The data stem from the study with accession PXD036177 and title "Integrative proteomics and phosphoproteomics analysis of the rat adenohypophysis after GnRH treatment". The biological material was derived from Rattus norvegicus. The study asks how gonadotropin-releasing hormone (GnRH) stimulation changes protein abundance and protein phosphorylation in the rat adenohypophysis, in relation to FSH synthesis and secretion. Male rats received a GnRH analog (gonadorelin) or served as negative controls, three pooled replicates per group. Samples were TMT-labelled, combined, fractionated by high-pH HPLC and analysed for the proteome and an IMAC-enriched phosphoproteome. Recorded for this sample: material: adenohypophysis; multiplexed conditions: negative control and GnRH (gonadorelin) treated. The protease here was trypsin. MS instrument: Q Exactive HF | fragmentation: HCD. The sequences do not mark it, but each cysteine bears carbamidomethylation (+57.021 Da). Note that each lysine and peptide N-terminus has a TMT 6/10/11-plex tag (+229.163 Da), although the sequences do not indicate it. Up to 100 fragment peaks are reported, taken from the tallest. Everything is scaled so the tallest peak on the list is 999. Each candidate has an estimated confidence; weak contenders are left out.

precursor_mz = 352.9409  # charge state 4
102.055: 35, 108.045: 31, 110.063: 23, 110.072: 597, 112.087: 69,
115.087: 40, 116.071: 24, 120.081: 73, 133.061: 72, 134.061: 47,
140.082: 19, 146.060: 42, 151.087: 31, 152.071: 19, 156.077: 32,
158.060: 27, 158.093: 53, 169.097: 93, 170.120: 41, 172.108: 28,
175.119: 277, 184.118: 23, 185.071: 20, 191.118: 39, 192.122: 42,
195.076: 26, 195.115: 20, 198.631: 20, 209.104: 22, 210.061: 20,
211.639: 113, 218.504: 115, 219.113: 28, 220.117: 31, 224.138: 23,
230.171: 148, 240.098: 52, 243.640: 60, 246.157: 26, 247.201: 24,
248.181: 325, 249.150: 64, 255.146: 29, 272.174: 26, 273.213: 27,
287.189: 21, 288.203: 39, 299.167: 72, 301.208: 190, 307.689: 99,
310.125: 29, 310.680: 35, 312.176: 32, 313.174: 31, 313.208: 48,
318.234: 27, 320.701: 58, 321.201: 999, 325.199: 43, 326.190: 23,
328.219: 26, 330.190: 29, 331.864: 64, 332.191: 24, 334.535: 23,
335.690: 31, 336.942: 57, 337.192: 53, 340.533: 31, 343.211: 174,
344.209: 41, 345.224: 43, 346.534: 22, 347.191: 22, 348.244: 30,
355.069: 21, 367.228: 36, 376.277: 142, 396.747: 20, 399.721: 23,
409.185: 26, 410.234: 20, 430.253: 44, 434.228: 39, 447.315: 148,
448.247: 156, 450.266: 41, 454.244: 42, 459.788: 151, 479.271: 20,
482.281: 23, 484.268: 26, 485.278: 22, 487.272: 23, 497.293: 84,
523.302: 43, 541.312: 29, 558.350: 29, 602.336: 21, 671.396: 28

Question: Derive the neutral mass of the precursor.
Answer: With 1.00728 as the proton mass, (m/z − 1.00728) × 4 = 1407.734 Da.

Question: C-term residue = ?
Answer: K, lysine.

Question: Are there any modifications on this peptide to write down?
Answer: Yes. To be listed: oxidation on M2 and oxidation on M6.

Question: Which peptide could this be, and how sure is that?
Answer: HM(ox)PQFM(ox)K
Estimated confidence: very likely

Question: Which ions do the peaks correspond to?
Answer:
mz,ion
110.07,imm H
448.25,y5++
230.17,cleaved tag
376.28,y1
120.08,imm F
336.94,parent-CH4SO++++
337.19,parent-CH4SO++++ iso1
523.30,y2
450.27,b2-CH4SO
367.23,b1
335.69,y3++
184.12,b1++
399.72,y4++

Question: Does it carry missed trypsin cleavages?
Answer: No missed cleavages.

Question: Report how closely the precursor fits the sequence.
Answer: The calculated m/z is 352.9425, so the error is -4.5 ppm.